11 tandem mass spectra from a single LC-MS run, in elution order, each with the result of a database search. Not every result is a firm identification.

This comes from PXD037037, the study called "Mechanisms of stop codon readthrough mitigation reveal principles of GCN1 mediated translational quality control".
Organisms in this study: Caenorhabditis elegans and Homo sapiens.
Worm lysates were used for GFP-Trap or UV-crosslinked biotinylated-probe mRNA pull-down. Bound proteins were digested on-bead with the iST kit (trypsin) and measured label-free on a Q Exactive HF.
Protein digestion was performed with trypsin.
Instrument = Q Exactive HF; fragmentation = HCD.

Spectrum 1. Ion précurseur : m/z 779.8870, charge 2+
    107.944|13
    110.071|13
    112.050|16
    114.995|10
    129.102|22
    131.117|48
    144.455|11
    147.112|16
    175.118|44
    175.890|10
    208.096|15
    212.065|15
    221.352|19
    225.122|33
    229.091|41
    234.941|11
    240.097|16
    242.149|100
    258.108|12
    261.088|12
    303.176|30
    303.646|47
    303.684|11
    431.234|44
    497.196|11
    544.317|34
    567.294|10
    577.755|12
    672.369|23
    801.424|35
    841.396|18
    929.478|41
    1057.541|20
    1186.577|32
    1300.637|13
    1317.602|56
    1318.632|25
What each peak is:
ion	m/z
y1+	175.118
y2+	303.176
y3+	431.234
y4+	544.317
y5+	672.369
y6+	801.424
y7+	929.478
y8+	1057.541
y9+	1186.577
y10+	1317.602
b2+	242.149
b2-NH3+	225.122
int EQ-H2O	240.097
int EQ	258.108
int ME	261.088
Candidates:
1. LQMEQQQ(deam)QLQQR | 0.90
2. LQMEQQQQ(deam)LQQR | 0.05
The doubt is over which residue is modified.

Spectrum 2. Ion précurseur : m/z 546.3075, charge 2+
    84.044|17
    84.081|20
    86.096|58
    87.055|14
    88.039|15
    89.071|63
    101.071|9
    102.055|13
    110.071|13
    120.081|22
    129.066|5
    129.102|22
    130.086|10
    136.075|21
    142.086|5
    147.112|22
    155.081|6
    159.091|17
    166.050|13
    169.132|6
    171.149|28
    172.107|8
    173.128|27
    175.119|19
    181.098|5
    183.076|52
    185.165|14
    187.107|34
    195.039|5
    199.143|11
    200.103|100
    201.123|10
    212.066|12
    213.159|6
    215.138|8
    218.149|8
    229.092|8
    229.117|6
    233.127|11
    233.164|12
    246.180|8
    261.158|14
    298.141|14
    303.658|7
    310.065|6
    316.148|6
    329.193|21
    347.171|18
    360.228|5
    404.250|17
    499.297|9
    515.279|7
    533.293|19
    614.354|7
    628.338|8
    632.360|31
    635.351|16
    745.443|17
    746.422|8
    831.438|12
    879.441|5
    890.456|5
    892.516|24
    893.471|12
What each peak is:
ion	m/z
y1+	147.112
y2+	218.149
y3+	404.250
y4+	533.293
y5+	632.360
y6+	745.443
y7+	892.516
b2+	200.103
b3+	347.171
y1-H2O+	129.102
y1-NH3+	130.086
y2-NH3+	201.123
y4-H2O+	515.279
y5-H2O+	614.354
b2-NH3+	183.076
a2+	172.107
int LV-CO	185.165
int LV	213.159
int VE	229.117
int FL-CO	233.164
int FL	261.158
int EK(cm)-H2O	298.141
int EK(cm)	316.148
int FLV	360.228
immonium E-H2O	84.044
immonium K-NH3	84.081
immonium L/I	86.096
immonium Q	101.071
immonium E	102.055
immonium F	120.081
Candidates:
1. AQFLVEK(cm)AK | 0.75

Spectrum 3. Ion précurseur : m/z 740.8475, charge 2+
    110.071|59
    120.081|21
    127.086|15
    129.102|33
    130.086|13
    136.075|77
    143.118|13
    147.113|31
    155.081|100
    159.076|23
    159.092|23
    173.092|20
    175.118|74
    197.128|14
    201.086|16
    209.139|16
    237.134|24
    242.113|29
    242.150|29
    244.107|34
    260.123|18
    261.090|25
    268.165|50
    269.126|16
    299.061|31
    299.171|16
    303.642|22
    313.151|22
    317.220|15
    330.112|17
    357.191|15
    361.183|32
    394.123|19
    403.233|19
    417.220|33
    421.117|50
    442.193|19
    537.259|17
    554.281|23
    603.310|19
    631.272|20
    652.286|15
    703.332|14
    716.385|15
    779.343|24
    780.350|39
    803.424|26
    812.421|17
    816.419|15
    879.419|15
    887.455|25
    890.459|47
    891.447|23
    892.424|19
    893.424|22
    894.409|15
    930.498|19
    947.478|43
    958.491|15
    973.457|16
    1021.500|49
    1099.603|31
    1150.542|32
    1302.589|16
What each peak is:
ion	m/z
y1+	175.118
y2+	361.183
y4+	603.310
y5+	716.385
y6+	803.424
y7+	890.459
y8+	1021.500
y9+	1150.542
b2+	159.076
b3+	260.123
b3-H2O+	242.113
b4-H2O+	313.151
b5-H2O+	442.193
b10-H2O+	973.457
Candidates:
1. TGTAEMSSILEE(cam)R | 0.70

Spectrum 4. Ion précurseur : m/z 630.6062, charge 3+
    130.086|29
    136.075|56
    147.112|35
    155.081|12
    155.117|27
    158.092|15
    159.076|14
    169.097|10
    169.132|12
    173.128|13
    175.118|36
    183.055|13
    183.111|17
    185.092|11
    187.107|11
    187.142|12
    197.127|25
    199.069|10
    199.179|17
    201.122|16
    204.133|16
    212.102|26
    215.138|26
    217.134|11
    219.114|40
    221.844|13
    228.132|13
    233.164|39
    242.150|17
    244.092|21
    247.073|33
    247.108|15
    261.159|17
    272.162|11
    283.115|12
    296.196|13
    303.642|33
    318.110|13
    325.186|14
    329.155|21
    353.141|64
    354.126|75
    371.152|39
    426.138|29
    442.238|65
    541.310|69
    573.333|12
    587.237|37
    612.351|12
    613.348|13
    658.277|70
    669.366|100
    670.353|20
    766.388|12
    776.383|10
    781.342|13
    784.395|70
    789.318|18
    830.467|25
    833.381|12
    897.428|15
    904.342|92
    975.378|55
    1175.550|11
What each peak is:
ion	m/z
y1+	175.118
y3+	329.155
y4+	442.238
y5+	541.310
y6+	612.351
y7+	669.366
y8+	784.395
b5+	587.237
b6+	658.277
b7+	789.318
b8+	904.342
b9+	975.378
b15++	781.342
y1-NH3+	158.092
y8-H2O+	766.388
y9-H2O+	897.428
int GAV	228.132
int DGA	244.092
int MD	247.073
int DAM	318.110
Candidates:
1. RDAEDAMDAMDGAVLD(-h2o)GR | 0.85

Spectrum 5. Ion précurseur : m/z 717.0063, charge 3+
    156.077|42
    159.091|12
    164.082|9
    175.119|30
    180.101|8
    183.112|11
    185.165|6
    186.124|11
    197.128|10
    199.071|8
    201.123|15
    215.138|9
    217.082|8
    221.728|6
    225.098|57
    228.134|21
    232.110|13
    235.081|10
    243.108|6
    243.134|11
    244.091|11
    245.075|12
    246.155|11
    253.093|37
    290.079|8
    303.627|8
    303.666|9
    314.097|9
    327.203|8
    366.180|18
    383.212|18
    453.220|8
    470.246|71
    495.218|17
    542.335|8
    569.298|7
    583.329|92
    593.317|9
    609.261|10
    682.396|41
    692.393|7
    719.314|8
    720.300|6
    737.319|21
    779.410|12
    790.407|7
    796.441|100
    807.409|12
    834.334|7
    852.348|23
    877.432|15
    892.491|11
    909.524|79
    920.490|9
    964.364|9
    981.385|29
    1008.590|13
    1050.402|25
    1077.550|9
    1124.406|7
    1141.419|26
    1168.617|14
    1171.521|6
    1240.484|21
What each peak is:
ion	m/z
y1+	175.119
y2+	246.155
y3+	383.212
y4+	470.246
y5+	583.329
y6+	682.396
y7+	796.441
y8+	909.524
y9+	1008.590
y10+	1168.617
b2+	253.093
b3+	366.180
b4+	495.218
b5+	609.261
b6+	737.319
b7+	852.348
b8+	981.385
b9+	1141.419
b10+	1240.484
y4-NH3+	453.220
y7-NH3+	779.410
y8-NH3+	892.491
b2-H2O+	235.081
b6-H2O+	719.314
b6-NH3+	720.300
b7-H2O+	834.334
b8-NH3+	964.364
a2+	225.098
int IS-H2O	183.112
int IS	201.123
int IE-CO	215.138
int DE-CO	217.082
int LN	228.134
int NQ	243.108
int IE	243.134
int EN	244.091
int DE	245.075
int EC(cam)	290.079
int VLN	327.203
Candidates:
1. N(deam)HIENQDEC(cam)VLNVISHAR | 0.98

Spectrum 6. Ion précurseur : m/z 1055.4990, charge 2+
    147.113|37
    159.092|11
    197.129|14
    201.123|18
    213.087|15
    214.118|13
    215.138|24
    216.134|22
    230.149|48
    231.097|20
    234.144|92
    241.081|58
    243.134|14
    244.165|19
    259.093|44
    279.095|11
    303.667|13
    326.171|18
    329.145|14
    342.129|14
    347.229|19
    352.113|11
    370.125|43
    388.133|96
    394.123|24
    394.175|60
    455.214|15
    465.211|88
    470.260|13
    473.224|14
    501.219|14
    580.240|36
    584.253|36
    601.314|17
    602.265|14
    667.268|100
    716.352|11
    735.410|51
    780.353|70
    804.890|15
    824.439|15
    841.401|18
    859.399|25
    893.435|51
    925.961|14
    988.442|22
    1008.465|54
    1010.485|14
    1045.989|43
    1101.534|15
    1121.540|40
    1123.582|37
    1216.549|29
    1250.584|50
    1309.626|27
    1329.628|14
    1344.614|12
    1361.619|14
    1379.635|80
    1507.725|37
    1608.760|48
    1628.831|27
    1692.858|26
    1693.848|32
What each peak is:
ion	m/z
y1+	147.113
y2+	234.144
y3+	394.175
y4+	465.211
y5+	580.240
y6+	667.268
y7+	780.353
y8+	893.435
y9+	1008.465
y10+	1121.540
y11+	1250.584
y12+	1379.635
y13+	1507.725
y14+	1608.760
y14++	804.890
y16++	925.961
b2+	259.093
b3+	388.133
b4+	501.219
b5+	602.265
b7+	859.399
b8+	988.442
b9+	1101.534
b10+	1216.549
b11+	1329.628
y2-H2O+	216.134
y12-H2O+	1361.619
b2-H2O+	241.081
b3-H2O+	370.125
b5-H2O+	584.253
b7-H2O+	841.401
a2+	231.097
a4+	473.224
precursor-H2O++	1045.989
int IT-H2O	197.129
int LS	201.123
int IT	215.138
int TK	230.149
int EI	243.134
Candidates:
1. EEEITKEEIDILSDAC(cam)SK with an M+1 precursor | 0.99

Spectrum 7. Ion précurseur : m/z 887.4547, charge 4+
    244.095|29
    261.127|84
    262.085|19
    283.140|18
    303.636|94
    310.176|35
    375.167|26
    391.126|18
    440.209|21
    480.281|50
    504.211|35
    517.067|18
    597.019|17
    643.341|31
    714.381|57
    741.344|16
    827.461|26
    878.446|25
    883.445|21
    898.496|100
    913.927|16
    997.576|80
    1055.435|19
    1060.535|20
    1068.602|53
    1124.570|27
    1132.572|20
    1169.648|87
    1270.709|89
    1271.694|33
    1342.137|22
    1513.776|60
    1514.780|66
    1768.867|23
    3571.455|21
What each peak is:
ion	m/z
y2+	310.176
y4+	480.281
y5+	643.341
y6+	714.381
y7+	827.461
y8+	898.496
y9+	997.576
y10+	1068.602
y11+	1169.648
y12+	1270.709
y14+	1513.776
y14+ isotope	1514.780
Candidates:
1. RSVMDATQIAGLN(deam)C(cam)LRLMNETTAVALAYGIYK with an M+2 precursor | 0.45
2. RSVMDATQIAGLNC(cam)LRLMNETTAVALAYGIYK with an M+3 precursor | 0.25
3. RSVMDATQIAGLNC(cam)LRLMN(deam)ETTAVALAYGIYK with an M+2 precursor | 0.10
4. RSVMDATQ(deam)IAGLNC(cam)LRLMNETTAVALAYGIYK with an M+2 precursor | 0.05
The extra dalton could be deamidation or an isotope peak.

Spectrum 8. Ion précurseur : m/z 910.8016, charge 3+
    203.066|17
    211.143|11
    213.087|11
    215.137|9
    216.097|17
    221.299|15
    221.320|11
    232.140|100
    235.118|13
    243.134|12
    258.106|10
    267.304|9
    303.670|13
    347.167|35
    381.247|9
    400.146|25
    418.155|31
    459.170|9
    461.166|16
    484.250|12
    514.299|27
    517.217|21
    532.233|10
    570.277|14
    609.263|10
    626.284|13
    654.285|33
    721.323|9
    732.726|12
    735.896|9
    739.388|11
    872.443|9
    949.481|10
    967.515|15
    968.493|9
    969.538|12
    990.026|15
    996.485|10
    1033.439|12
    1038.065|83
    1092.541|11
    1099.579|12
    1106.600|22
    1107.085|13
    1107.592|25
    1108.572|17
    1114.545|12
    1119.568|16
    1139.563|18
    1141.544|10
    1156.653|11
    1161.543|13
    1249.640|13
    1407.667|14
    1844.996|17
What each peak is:
ion	m/z
y2+	232.140
y3+	347.167
y8+	967.515
y8++	484.250
y10+	1139.563
y10++	570.277
y19++	1038.065
y20++	1106.600
b2+	203.066
b4+	418.155
b5+	517.217
b6+	654.285
y8-H2O+	949.481
b4-H2O+	400.146
b17-H2O++	872.443
a6+	626.284
int PL	211.143
int LT	215.137
int SQ	216.097
int HP	235.118
int PLAV	381.247
Candidates:
1. DSSQVHPLAVLLLTDGDVHIRDDGR with an M+2 precursor | 0.90

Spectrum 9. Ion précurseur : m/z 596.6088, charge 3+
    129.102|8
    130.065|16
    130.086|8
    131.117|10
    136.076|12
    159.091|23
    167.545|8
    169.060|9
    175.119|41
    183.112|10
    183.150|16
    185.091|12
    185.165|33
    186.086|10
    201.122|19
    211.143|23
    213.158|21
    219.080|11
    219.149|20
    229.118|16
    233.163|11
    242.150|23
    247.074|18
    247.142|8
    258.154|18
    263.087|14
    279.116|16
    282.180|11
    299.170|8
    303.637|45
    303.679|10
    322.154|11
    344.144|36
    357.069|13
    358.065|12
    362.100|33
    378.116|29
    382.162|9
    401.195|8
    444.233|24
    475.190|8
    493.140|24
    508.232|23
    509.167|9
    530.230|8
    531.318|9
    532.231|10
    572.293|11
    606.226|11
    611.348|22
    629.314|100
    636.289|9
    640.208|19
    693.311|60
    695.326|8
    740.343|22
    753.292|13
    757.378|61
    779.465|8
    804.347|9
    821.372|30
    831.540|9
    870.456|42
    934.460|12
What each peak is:
ion	m/z
y1+	175.119
y2+	322.154
y3+	508.232
y4+	636.289
y5+	693.311
y6+	821.372
y7+	934.460
b2+	229.118
b3+	344.144
b4+	475.190
b5+	606.226
b6+	753.292
y2-CH4SO+	258.154
y3-CH4SO+	444.233
y4-CH4SO+	572.293
y5-CH4SO+	629.314
y6-CH4SO+	757.378
y6-NH3+	804.347
y7-CH4SO+	870.456
a2+	201.122
int LQG	299.170
int DDM	362.100
int DMM	378.116
int DDMM	493.140
immonium W	159.091
Candidates:
1. IDDMMFVLQGQWM(ox)R with an M+2 precursor | 0.98

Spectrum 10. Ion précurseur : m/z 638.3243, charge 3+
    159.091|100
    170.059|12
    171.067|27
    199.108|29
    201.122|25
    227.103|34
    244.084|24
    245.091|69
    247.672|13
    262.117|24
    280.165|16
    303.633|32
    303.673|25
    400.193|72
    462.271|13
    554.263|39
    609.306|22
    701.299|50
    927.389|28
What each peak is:
ion	m/z
y2+	262.117
b4+	400.193
b6+	554.263
b7+	701.299
b9+	927.389
int PT	199.108
int TV	201.122
int PE	227.103
immonium W	159.091
Candidates:
1. RGADPGM(ox)PEPTVLSLLWG with an M+1 precursor | 0.85

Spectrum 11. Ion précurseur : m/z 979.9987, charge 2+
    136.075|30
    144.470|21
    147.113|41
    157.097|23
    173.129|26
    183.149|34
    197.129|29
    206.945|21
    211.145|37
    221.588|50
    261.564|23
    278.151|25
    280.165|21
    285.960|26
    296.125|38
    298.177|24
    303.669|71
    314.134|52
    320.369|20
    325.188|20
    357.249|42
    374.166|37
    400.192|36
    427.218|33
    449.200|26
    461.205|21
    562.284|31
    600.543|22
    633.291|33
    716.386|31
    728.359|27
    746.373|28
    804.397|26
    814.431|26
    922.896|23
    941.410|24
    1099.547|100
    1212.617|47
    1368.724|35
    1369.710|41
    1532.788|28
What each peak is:
ion	m/z
y1+	147.113
y2+	278.151
y9+	1099.547
y10+	1212.617
y12+	1368.724
b2+	211.145
b3+	298.177
b4+	427.218
b7+	746.373
b3-H2O+	280.165
b7-H2O+	728.359
a2+	183.149
int PSE-H2O	296.125
int PSE	314.134
int EYGV	449.200
int PFES	461.205
int PSEYGV	633.291
immonium Y	136.075
Candidates:
1. LPSEYGVIPFESFTLMK with an M+1 precursor | 0.99